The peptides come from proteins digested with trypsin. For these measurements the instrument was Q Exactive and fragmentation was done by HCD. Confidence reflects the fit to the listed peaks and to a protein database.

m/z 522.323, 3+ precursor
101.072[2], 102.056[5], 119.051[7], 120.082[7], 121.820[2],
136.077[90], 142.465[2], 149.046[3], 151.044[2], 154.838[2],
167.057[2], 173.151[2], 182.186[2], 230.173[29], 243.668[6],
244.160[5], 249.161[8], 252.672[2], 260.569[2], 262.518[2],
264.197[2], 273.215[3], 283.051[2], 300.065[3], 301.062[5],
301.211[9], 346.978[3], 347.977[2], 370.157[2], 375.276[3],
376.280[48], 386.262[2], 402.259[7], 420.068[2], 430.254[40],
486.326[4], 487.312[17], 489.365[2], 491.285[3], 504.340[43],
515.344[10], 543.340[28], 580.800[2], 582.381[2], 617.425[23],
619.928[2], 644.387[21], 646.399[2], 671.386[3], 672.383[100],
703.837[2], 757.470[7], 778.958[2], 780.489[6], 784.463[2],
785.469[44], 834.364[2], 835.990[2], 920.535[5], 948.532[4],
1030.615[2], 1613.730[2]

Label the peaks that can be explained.
376.280 y1
504.340 y2
252.672 y2++
617.425 y3
780.489 y4
301.211 b1
430.254 b2
543.340 b3
672.383 b4
785.469 b5
948.532 b6
486.326 y2-H2O
487.312 y2-NH3
244.160 y2-NH3++
273.215 a1
402.259 a2
515.344 a3
644.387 a4
757.470 a5
920.535 a6
101.072 immonium Q
102.056 immonium E
136.077 immonium Y
230.173 tag ion

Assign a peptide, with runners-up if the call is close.
[+229.1629]-AEIELYLQK[+229.1629] (confidence 99%)

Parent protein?
Peptidyl-prolyl cis-trans isomerase FKBP7 (Fkbp7, O54998, Mus musculus), residues 164 to 172.

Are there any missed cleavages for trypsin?
Missed sites: 0.

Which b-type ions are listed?
b1, b2, b3, b4, b5 and b6.

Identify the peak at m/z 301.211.
m/z 301.211: b1, the first residue (A), charge 1+.